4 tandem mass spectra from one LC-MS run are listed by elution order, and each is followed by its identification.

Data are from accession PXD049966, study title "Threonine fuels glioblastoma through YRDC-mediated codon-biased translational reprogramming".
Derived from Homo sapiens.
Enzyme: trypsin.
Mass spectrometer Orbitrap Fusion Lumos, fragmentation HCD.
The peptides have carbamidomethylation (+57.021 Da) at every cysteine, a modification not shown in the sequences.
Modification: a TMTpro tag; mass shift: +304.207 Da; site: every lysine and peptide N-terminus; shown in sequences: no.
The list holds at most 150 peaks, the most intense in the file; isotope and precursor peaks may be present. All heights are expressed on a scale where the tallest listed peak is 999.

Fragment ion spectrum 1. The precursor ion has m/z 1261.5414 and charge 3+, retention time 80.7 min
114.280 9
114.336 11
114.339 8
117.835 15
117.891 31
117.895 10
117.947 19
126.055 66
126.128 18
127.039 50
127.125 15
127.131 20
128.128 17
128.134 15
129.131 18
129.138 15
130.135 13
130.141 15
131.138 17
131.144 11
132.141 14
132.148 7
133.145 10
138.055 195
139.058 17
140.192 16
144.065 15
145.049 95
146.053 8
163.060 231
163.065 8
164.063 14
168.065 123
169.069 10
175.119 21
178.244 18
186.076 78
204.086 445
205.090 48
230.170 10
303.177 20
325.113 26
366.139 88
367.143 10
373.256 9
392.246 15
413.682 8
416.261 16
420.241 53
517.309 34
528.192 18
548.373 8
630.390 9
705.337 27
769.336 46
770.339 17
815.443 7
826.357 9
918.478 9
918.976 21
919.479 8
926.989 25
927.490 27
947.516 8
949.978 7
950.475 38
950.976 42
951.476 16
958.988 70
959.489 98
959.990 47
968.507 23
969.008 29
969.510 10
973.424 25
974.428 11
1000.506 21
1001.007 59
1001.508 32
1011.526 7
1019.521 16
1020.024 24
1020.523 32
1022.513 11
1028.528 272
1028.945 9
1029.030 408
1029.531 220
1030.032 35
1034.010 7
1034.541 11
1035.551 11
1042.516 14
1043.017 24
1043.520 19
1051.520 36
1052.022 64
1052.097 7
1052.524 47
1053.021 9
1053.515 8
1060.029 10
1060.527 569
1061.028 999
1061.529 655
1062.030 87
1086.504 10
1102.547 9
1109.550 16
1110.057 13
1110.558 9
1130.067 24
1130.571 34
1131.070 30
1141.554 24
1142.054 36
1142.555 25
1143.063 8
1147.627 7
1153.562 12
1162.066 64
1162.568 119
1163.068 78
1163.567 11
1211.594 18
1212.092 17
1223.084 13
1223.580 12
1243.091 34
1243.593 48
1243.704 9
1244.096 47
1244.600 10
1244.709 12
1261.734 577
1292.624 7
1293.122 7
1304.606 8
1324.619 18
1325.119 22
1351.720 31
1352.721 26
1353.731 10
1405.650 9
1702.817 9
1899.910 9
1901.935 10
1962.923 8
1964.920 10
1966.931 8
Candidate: DM[Oxidation]SDGFISN[Glycan:HexNAc2Hex9]LTIQR with an M+1 precursor
Confidence: good
Alternatives: n/a
Bond coverage: 8 of 13
Assignments: 1061.028 -> Y1^2+ 13C, 1061.529 -> Y1^2+ 13C2, 1060.527 -> Y1^2+, 204.086 -> ox HexNAc, 138.055 -> ox HexNAc fragment, 168.065 -> ox HexNAc-2H2O, 1162.568 -> Y2^2+ 13C, 959.489 -> Y0^2+ 13C, 366.139 -> ox HexHexNAc, 1062.030 -> Y1^2+ 13C3, 186.076 -> ox HexNAc-H2O, 1163.068 -> Y2^2+ 13C2, 958.988 -> Y0^2+, 1162.066 -> Y2^2+, 420.241 -> b1, 1243.593 -> Y3^2+ 13C, 205.090 -> ox HexNAc 13C, 959.990 -> Y0^2+ 13C2, 1244.096 -> Y3^2+ 13C2, 769.336 -> b4, 1243.091 -> Y3^2+, 517.309 -> y4, 705.337 -> b4-CH4SO, 973.424 -> b6, 175.119 -> y1, 127.131 -> reporter ion, 303.177 -> y2, 126.128 -> reporter ion, 528.192 -> ox Hex2HexNAc, 129.131 -> reporter ion, 770.339 -> b4 13C, 128.128 -> reporter ion, 139.058 -> ox HexNAc fragment 13C, 131.138 -> reporter ion, 416.261 -> y3, 128.134 -> reporter ion, 392.246 -> a1, 144.065 -> ox HexNAc fragment, 127.125 -> reporter ion, 129.138 -> reporter ion, 130.141 -> reporter ion, 132.141 -> reporter ion, 130.135 -> reporter ion, 1223.580 -> b9-CH4SO, 1163.567 -> Y2^2+ 13C3, 974.428 -> b6 13C, 131.144 -> reporter ion, 1022.513 -> b7-CH4SO, 169.069 -> ox HexNAc-2H2O 13C, 1244.600 -> Y3^2+ 13C3, 1086.504 -> b7, 133.145 -> reporter ion, 367.143 -> ox HexHexNAc 13C, 132.148 -> reporter ion

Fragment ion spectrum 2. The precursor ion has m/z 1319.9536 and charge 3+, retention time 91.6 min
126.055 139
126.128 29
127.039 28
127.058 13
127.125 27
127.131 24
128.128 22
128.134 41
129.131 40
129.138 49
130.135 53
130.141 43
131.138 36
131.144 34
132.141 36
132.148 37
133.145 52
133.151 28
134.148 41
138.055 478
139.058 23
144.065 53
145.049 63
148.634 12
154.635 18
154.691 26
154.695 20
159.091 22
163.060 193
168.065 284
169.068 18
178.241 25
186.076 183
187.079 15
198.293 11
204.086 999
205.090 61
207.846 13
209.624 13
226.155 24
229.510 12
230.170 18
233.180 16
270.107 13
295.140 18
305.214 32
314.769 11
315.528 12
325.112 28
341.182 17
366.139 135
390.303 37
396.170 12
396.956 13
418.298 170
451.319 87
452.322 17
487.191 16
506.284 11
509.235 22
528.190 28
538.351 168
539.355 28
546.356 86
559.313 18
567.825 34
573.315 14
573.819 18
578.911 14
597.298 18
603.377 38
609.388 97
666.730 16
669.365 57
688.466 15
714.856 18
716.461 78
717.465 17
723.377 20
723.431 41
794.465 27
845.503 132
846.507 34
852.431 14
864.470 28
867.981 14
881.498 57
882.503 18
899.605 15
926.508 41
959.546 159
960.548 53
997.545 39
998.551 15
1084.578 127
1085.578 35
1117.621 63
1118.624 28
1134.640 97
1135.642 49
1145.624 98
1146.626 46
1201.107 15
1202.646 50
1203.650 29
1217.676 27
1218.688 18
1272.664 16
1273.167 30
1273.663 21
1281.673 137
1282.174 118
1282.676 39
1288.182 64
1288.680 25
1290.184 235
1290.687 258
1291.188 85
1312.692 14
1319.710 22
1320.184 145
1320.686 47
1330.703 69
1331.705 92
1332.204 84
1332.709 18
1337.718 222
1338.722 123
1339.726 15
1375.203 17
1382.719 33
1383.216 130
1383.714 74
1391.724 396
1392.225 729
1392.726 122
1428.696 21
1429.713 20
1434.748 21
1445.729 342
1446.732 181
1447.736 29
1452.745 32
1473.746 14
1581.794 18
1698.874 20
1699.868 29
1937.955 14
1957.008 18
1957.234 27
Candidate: LQGLENWGQDPGVSAN[Glycan:HexNAc2Hex6]ASK
Confidence: good
Alternatives: n/a
Bond coverage: 16 of 18
Assignments: 204.086 -> ox HexNAc, 1392.225 -> Y1^2+ 13C, 138.055 -> ox HexNAc fragment, 1391.724 -> Y1^2+, 1445.729 -> b10, 168.065 -> ox HexNAc-2H2O, 1290.687 -> Y0^2+ 13C, 1290.184 -> Y0^2+, 186.076 -> ox HexNAc-H2O, 1446.732 -> b10 13C, 418.298 -> b1, 538.351 -> y2, 959.546 -> b6, 366.139 -> ox HexHexNAc, 845.503 -> b5, 1392.726 -> Y1^2+ 13C2, 1145.624 -> b7, 609.388 -> y3, 1134.640 -> y9, 1331.705 -> b9 13C, 451.319 -> y1, 546.356 -> b2, 1291.188 -> Y0^2+ 13C2, 716.461 -> b4, 1330.703 -> b9, 1117.621 -> y9-NH3, 205.090 -> ox HexNAc 13C, 881.498 -> y6, 144.065 -> ox HexNAc fragment, 960.548 -> b6 13C, 130.135 -> reporter ion, 133.145 -> reporter ion, 1202.646 -> b8, 129.138 -> reporter ion, 1135.642 -> y9 13C, 1146.626 -> b7 13C, 130.141 -> reporter ion, 723.431 -> y4, 128.134 -> reporter ion, 134.148 -> reporter ion, 129.131 -> reporter ion, 603.377 -> b3, 132.148 -> reporter ion, 390.303 -> a1, 131.138 -> reporter ion, 132.141 -> reporter ion, 846.507 -> b5 13C, 567.825 -> y9^2+, 131.144 -> reporter ion, 305.214 -> cleaved tag, 1699.868 -> b13 13C, 1203.650 -> b8 13C, 126.128 -> reporter ion, 1447.736 -> b10 13C2, 1118.624 -> y9-NH3 13C, 528.190 -> ox Hex2HexNAc, 864.470 -> y6-NH3, 133.151 -> reporter ion, 539.355 -> y2 13C, 127.125 -> reporter ion, 794.465 -> y5, 127.131 -> reporter ion, 139.058 -> ox HexNAc fragment 13C, 159.091 -> W immonium, 128.128 -> reporter ion, 1428.696 -> b10-NH3, 1434.748 -> y12, 1698.874 -> b13, 559.313 -> y9-NH3^2+, 169.068 -> ox HexNAc-2H2O 13C, 882.503 -> y6 13C, 1581.794 -> b12-H2O, 1332.709 -> b9 13C2, 717.465 -> b4 13C, 452.322 -> y1 13C, 341.182 -> internal PGVS, 487.191 -> internal ENWG, 688.466 -> a4, 187.079 -> ox HexNAc-H2O 13C, 1312.692 -> b9-H2O, 270.107 -> internal DPG

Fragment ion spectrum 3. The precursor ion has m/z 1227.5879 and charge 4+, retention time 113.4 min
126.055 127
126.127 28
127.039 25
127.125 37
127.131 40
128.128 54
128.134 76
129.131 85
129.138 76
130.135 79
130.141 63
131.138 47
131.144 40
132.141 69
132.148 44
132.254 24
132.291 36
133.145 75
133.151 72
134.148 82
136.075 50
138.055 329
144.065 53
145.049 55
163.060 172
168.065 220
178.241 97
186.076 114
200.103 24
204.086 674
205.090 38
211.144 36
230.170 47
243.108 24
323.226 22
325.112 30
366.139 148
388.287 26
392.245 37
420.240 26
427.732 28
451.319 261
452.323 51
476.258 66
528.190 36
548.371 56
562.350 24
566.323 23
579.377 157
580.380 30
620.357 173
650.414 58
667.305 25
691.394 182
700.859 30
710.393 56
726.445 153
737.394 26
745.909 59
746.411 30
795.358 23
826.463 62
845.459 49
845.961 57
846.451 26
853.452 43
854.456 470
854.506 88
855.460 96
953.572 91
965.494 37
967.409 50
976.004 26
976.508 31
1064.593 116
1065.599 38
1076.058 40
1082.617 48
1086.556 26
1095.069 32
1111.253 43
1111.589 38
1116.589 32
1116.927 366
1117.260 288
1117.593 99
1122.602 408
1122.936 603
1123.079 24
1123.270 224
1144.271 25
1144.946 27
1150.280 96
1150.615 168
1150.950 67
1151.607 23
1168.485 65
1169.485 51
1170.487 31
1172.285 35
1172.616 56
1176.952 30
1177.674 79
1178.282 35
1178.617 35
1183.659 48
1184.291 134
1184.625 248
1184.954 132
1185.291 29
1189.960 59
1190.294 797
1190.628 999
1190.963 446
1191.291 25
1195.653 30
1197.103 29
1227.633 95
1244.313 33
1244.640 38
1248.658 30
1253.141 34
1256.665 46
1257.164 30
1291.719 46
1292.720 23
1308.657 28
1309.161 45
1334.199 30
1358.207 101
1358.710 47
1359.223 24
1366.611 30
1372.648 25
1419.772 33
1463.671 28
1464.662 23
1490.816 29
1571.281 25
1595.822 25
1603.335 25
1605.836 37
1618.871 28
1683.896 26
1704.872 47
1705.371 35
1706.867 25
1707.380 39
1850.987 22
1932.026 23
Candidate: SLDAYPILNQAQALEN[Glycan:HexNAc2Hex7]HTEVQFQK with an M+1 precursor
Confidence: good
Alternatives: n/a
Bond coverage: 18 of 23
Assignments: 1190.628 -> Y1^3+ 13C, 1190.294 -> Y1^3+, 204.086 -> ox HexNAc, 1122.936 -> Y0^3+ 13C, 854.456 -> b5, 1190.963 -> Y1^3+ 13C2, 1122.602 -> Y0^3+, 138.055 -> ox HexNAc fragment, 451.319 -> y1, 1123.270 -> Y0^3+ 13C2, 168.065 -> ox HexNAc-2H2O, 691.394 -> b4, 620.357 -> b3, 579.377 -> y2, 726.445 -> y3, 366.139 -> ox HexHexNAc, 1064.593 -> b7, 186.076 -> ox HexNAc-H2O, 855.460 -> b5 13C, 953.572 -> y5, 854.506 -> y4, 129.131 -> reporter ion, 134.148 -> reporter ion, 1177.674 -> b8, 130.135 -> reporter ion, 128.134 -> reporter ion, 129.138 -> reporter ion, 133.145 -> reporter ion, 133.151 -> reporter ion, 132.141 -> reporter ion, 130.141 -> reporter ion, 826.463 -> a5, 128.128 -> reporter ion, 144.065 -> ox HexNAc fragment, 452.323 -> y1 13C, 136.075 -> Y immonium, 1082.617 -> y6, 1183.659 -> y7, 131.138 -> reporter ion, 1291.719 -> b9, 132.148 -> reporter ion, 131.144 -> reporter ion, 127.131 -> reporter ion, 205.090 -> ox HexNAc 13C, 1065.599 -> b7 13C, 392.245 -> b1, 127.125 -> reporter ion, 965.494 -> y14-NH3^2+, 528.190 -> ox Hex2HexNAc, 211.144 -> internal PI, 1419.772 -> b10, 1095.069 -> y16^2+, 580.380 -> y2 13C, 1490.816 -> b11, 1618.871 -> b12, 126.127 -> reporter ion, 1086.556 -> y16-NH3^2+, 1191.291 -> Y1^3+ 13C3, 200.103 -> internal QA, 243.108 -> internal NQ, 562.350 -> y2-NH3, 1292.720 -> b9 13C, 1932.026 -> b15

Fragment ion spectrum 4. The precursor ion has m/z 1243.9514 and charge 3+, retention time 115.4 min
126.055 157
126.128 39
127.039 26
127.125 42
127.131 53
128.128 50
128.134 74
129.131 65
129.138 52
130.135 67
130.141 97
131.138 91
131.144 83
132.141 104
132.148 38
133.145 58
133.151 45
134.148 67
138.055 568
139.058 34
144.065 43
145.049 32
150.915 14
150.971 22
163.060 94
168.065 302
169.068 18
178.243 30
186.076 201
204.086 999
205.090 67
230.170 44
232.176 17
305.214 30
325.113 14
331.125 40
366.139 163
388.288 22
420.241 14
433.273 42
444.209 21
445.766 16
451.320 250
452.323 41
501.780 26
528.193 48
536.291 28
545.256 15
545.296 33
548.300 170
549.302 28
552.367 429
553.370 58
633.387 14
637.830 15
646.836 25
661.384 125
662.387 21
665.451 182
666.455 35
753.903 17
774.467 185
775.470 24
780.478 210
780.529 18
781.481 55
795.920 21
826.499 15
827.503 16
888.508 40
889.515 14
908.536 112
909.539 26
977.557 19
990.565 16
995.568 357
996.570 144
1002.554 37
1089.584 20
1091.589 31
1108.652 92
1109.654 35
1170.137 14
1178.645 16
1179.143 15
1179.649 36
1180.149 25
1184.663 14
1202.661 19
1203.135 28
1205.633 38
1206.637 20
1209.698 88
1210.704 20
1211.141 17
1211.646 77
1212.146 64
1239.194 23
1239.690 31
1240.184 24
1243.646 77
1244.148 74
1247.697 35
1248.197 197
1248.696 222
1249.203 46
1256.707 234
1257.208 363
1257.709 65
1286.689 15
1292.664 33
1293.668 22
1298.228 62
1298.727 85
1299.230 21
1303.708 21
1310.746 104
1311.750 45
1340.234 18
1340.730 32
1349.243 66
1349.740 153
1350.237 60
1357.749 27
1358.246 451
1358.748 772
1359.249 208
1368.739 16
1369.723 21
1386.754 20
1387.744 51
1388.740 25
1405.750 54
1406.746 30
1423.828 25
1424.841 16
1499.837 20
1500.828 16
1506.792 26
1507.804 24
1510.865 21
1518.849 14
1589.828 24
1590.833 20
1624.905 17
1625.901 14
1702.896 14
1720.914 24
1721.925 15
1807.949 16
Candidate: QDILN[Glycan:HexNAc2Hex5]NSLTTLSQDITK with an M+1 precursor
Confidence: good
Alternatives: n/a
Bond coverage: 16 of 16
Assignments: 204.086 -> ox HexNAc, 1358.748 -> Y1^2+ 13C, 138.055 -> ox HexNAc fragment, 1358.246 -> Y1^2+, 552.367 -> y2, 1257.208 -> Y0^2+ 13C, 995.568 -> y6, 168.065 -> ox HexNAc-2H2O, 451.320 -> y1, 1256.707 -> Y0^2+, 780.478 -> y4, 1359.249 -> Y1^2+ 13C2, 186.076 -> ox HexNAc-H2O, 774.467 -> b4, 665.451 -> y3, 548.300 -> b2, 366.139 -> ox HexHexNAc, 996.570 -> y6 13C, 661.384 -> b3, 908.536 -> y5, 1310.746 -> y9, 132.141 -> reporter ion, 130.141 -> reporter ion, 1108.652 -> y7, 131.138 -> reporter ion, 1209.698 -> y8, 131.144 -> reporter ion, 128.134 -> reporter ion, 205.090 -> ox HexNAc 13C, 130.135 -> reporter ion, 134.148 -> reporter ion, 129.131 -> reporter ion, 1257.709 -> Y0^2+ 13C2, 553.370 -> y2 13C, 133.145 -> reporter ion, 781.481 -> y4 13C, 127.131 -> reporter ion, 129.138 -> reporter ion, 1387.744 -> b10-NH3, 128.128 -> reporter ion, 528.193 -> ox Hex2HexNAc, 1311.750 -> y9 13C, 133.151 -> reporter ion, 144.065 -> ox HexNAc fragment, 127.125 -> reporter ion, 433.273 -> b1, 452.323 -> y1 13C, 331.125 -> internal SQD, 888.508 -> b5, 126.128 -> reporter ion, 132.148 -> reporter ion, 1002.554 -> b6, 666.455 -> y3 13C, 1109.654 -> y7 13C, 139.058 -> ox HexNAc fragment 13C, 305.214 -> cleaved tag, 549.302 -> b2 13C, 909.539 -> y5 13C, 1423.828 -> y10, 1388.740 -> b10-NH3 13C, 775.470 -> b4 13C, 662.387 -> b3 13C, 444.209 -> internal LSQD, 1510.865 -> y11, 1303.708 -> b9, 1386.754 -> b10-H2O, 1210.704 -> y8 13C, 1089.584 -> b7, 1499.837 -> b11-H2O, 977.557 -> y6-H2O, 1202.661 -> b8, 169.068 -> ox HexNAc-2H2O 13C, 1624.905 -> y12, 445.766 -> y5-H2O^2+, 1500.828 -> b11-H2O 13C, 1424.841 -> y10 13C, 1286.689 -> b9-NH3, 1184.663 -> b8-H2O, 889.515 -> b5 13C, 633.387 -> a3, 1625.901 -> y12 13C